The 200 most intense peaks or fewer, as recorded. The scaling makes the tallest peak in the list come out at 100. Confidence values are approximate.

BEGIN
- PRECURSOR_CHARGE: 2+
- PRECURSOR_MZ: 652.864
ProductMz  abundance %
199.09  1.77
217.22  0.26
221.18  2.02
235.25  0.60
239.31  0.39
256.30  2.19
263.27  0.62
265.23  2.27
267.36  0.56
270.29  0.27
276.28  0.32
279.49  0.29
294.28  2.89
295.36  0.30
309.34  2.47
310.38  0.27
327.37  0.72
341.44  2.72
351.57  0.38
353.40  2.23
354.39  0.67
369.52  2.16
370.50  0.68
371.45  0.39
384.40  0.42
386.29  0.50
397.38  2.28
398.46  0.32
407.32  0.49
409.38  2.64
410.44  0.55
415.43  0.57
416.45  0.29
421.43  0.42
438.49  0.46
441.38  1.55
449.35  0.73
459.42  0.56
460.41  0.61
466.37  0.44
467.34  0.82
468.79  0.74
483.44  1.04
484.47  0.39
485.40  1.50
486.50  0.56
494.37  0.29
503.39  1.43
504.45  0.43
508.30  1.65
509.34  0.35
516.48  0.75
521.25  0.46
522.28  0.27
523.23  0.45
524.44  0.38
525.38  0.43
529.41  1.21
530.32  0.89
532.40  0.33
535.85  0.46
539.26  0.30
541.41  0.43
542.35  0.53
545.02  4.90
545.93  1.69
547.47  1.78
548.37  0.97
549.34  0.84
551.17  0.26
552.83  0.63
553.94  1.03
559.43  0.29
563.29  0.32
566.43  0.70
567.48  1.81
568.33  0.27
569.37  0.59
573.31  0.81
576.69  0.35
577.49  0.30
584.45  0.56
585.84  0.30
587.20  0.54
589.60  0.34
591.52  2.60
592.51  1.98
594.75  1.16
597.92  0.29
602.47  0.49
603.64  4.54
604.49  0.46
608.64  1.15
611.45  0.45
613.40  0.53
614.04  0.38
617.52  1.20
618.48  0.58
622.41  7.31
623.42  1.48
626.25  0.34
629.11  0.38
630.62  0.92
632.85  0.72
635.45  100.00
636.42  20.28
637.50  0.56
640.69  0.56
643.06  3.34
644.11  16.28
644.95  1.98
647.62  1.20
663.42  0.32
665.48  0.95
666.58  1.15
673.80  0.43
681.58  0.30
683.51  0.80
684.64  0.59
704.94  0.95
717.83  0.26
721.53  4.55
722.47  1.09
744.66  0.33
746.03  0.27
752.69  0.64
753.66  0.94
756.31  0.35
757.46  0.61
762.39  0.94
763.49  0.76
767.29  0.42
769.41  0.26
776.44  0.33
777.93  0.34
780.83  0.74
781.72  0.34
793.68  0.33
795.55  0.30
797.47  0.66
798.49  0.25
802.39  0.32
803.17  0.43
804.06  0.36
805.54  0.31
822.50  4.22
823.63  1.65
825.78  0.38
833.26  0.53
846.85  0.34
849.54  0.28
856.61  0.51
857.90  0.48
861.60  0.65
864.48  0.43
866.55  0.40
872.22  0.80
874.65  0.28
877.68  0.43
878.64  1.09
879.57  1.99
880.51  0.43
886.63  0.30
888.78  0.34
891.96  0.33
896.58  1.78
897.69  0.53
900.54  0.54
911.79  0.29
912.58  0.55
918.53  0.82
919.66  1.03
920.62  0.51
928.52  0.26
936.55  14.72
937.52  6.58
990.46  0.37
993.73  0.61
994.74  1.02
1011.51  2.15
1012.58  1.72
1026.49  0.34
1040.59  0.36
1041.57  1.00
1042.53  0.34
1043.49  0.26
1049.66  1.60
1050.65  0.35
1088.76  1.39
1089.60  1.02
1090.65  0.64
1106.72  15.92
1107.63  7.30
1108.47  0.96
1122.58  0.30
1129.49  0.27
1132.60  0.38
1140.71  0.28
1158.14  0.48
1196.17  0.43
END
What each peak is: 256.30 b3; 294.28 y2; 341.44 a4; 369.52 b4; 370.50 b4 isotope; 409.38 y3; 410.44 y3 isotope; 545.02 y10-H2O 2+; 603.64 y11 2+; 622.41 y5; 623.42 y5 isotope; 644.11 precursor-H2O 2+; 721.53 y6; 722.47 y6 isotope; 822.50 y7; 823.63 y7 isotope; 936.55 y8; 937.52 y8 isotope; 1011.51 b10; 1012.58 b10 isotope; 1106.72 y10; 1107.63 y10 isotope
Proposed peptides:
1. VVGLNTVNVDFK | 99%
Mods: none | Formula: C59H97N15O18 | Matched intensity: 31%

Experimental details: The study covers Bathymodiolus thermophilus and Bathymodiolus azoricus. Conditions of this sample: material: gill tissue. The protease used was trypsin. Fragments were measured at unit resolution, so match them within 0.5 m/z.